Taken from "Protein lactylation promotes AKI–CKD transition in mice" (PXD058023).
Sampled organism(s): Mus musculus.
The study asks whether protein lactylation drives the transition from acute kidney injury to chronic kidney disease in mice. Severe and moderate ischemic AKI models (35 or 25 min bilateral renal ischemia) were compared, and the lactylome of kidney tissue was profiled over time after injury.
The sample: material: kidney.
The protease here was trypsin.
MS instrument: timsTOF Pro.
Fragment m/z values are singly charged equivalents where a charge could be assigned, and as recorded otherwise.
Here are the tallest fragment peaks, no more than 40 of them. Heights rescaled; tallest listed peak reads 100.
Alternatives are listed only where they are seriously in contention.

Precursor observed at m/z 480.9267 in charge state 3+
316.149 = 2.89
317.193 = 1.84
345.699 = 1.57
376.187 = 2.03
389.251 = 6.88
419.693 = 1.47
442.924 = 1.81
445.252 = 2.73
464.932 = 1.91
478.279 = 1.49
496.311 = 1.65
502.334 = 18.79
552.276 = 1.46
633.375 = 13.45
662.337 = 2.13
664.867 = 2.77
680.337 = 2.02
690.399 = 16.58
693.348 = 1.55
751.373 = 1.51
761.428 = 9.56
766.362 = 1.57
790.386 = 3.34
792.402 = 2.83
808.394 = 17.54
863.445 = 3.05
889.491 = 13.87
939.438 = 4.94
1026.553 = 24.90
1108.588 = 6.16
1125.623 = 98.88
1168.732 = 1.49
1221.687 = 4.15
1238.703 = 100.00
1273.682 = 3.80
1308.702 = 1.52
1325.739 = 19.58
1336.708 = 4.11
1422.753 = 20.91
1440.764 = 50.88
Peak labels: b3 (316.15); y4(2+) (317.19); y5(2+) (345.70); b7(2+) (376.19); y2 (389.25); y7(2+) (445.25); int(IVHQ) (478.28); y3 (502.33); b5 (552.28); y4 (633.38); b6-H2O (662.34); b6 (680.34); y5 (690.40); b7 (751.37); y6 (761.43); b8-H2O (790.39); b8 (808.39); y7 (889.49); b9 (939.44); y8 (1026.55); y9-NH3 (1108.59); y9 (1125.62); y10-NH3 (1221.69); y10 (1238.70); y11-NH3 (1308.70); y11 (1325.74); precursor (1440.76)
Best hit: DSIVHQAGMLK[hydroxyisobutyryl]R
Probability: 90%
Mods: hydroxyisobutyrylation on K11 | Monoisotopic mass: 1439.7555 Da | Explained intensity: 90% | Source protein: Actin-related protein 2/3 complex subunit 2 (Arpc2, Q9CVB6) | Protein positions: 107-118 | Species: Mus musculus | Observed mass: 1439.758 Da